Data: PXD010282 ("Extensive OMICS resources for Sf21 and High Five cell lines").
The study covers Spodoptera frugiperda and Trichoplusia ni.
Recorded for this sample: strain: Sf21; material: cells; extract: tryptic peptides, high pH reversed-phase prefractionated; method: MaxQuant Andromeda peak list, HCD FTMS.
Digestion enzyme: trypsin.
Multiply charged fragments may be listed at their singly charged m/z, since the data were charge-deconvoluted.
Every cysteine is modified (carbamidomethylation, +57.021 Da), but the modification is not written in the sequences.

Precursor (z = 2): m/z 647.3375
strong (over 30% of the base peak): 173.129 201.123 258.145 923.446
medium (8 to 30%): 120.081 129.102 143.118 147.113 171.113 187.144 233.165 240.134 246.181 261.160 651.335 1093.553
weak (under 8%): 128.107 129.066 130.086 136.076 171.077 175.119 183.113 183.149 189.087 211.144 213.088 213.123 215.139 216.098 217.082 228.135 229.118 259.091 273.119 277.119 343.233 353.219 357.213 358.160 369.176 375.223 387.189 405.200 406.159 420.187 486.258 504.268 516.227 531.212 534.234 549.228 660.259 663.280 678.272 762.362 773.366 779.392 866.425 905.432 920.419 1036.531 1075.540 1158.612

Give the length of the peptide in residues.
Peptide length = 12 residues.

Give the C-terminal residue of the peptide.
It is lysine (K).

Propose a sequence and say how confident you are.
{"SLGLGSQFEEVK": "firm, 99%"}

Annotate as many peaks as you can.
120.081 immonium F, 129.102 y1-H2O, 130.086 y1-NH3, 143.118 LG-CO internal, 147.113 y1, 171.113 LG internal, 173.129 a2, 183.113 b2-H2O, 201.123 b2, 216.098 SQ internal, 228.135 GLG internal, 229.118 EV internal, 240.134 b3-H2O, 246.181 y2, 258.145 b3, 259.091 EE internal, 273.119 GSQ internal, 277.119 FE internal, 353.219 b4-H2O, 357.213 y3-H2O, 358.160 EEV internal, 375.223 y3, 406.159 FEE internal, 420.187 GSQF internal, 486.258 y4-H2O, 504.268 y4, 651.335 y5, 762.362 y6-NH3, 779.392 y6, 866.425 y7, 905.432 y8-H2O, 923.446 y8, 1036.531 y9, 1075.540 y10-H2O, 1093.553 y10

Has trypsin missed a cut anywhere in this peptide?
The peptide contains none.

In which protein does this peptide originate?
Pyruvate carboxylase (LOC118267677, A0A9R0DMK4, Spodoptera frugiperda), residues 901 to 912 (other genes whose proteins hold it: 2).

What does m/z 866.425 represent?
At m/z 866.425 the ion is y7, which denotes the last 7 residues (SQFEEVK), charge 1+.